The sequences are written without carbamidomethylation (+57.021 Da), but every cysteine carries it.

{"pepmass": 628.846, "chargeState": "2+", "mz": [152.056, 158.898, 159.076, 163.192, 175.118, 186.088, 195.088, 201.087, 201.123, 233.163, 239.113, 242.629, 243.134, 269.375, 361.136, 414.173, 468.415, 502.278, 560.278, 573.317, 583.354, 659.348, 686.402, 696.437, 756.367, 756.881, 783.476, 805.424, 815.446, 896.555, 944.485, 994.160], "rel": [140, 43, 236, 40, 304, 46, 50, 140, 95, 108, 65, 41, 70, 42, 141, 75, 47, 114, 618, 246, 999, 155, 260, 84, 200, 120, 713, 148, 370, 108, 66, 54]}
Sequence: SASDISLPPLTR, 99%
Mods: none
Molecular formula: C54H93N15O19
Calculated monoisotopic mass: 1255.6772 Da
Intensity explained: 45%
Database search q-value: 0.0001
Neutral mass: 1255.677 Da
Residues whose order the peaks leave open: S1-A2, S3-D4, P8-T11
Peak labels: 175.118 y1 | 583.354 y5 | 696.437 y6 | 783.476 y7 | 896.555 y8 | 159.076 b2 | 361.136 b4 | 201.123 internal-IS

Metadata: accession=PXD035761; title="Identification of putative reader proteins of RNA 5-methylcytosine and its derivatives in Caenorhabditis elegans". Sample from Caenorhabditis elegans. Experimental condition: material: whole worm lysate, RNA bait pulldown; time: gravid adult; medium: NGM plates with E. coli HB101. Cleaved with trypsin. Spectrometer: Q Exactive. Peaks come from MaxQuant's processed lists, in which most multiply charged fragments are given as 1+.